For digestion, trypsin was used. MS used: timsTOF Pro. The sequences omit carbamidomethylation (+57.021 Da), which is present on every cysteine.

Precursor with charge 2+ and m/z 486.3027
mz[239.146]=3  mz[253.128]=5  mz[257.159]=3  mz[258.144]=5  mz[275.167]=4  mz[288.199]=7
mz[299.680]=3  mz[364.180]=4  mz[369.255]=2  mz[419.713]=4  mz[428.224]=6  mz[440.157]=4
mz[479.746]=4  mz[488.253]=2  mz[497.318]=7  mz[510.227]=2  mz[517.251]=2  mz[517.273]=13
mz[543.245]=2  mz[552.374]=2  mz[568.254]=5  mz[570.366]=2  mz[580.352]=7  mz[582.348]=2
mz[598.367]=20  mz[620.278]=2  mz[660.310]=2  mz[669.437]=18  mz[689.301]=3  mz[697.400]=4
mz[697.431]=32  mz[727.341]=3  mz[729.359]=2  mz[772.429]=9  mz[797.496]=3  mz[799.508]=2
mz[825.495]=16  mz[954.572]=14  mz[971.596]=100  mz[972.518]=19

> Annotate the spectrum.
275.17 -> y2 +QK, 369.26 -> b3 +RIV, 497.32 -> b4 +Q, 598.37 -> b5 +T, 697.43 -> b6 +V, 825.50 -> b7 +Q, 257.16 -> y2-H2O, 258.14 -> y2-NH3, 797.50 -> y7-H2O, 580.35 -> b5-H2O, 570.37 -> a5, 669.44 -> a6, 971.60 -> precursor

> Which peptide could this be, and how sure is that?
RIVQTVQK
Reliability: 0.98